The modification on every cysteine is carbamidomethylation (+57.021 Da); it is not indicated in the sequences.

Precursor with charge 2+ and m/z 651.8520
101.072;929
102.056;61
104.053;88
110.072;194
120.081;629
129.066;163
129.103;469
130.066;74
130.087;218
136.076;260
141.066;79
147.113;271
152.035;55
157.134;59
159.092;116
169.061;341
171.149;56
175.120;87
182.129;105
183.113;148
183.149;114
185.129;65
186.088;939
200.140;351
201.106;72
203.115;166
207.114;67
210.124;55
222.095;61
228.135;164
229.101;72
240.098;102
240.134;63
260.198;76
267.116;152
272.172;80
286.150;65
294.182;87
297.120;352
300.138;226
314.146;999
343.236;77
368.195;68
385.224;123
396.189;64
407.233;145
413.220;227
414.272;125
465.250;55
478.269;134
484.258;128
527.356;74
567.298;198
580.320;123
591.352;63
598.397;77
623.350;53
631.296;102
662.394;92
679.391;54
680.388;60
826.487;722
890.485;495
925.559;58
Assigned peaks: b3 at 314.146; b2 at 186.088; Q immonium at 101.072; y8-CH4SO at 826.487; y8 at 890.485; y1-H2O at 129.103; b3-NH3 at 297.120; b2-NH3 at 169.061; y1 at 147.113; b4 at 413.220; internal PMA at 300.138; y1-NH3 at 130.087; y3 at 407.233; y4 at 478.269; internal PMALA at 484.258; y4-CH4SO at 414.272; internal PMALAM[+15.9949] at 631.296; y6 at 662.394; M immonium at 104.053; y3-CH4SO at 343.236; y6-CH4SO at 598.397; y2 at 260.198; y5-CH4SO at 527.356; a3 at 286.150; b4-NH3 at 396.189; y5 at 591.352; y9-CH4SO at 925.559
Best hit: GQQVPMALAM[+15.9949]LK
Match confidence: high
Modifications: oxidation on M10 | Monoisotopic mass: 1301.6836 Da | Error: +4.5 ppm | Bond coverage: 9 of 11 | Organism: Nitrospira moscoviensis | Observed mass: 1301.689 Da | Order taken from the database: G1-Q2, P5-M6

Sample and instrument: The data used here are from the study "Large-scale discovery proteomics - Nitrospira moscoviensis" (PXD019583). The material is from Nitrospira moscoviensis. The sample: strain: M-1; genome: NZ_CP011801.1; material: cells; medium: NOB mineral salts medium with nitrite; setting: membrane bioreactor, steady state; extract: membrane protein fraction (DDM solubilised). The protein sample was treated with trypsin for digestion. Acquired on Q Exactive.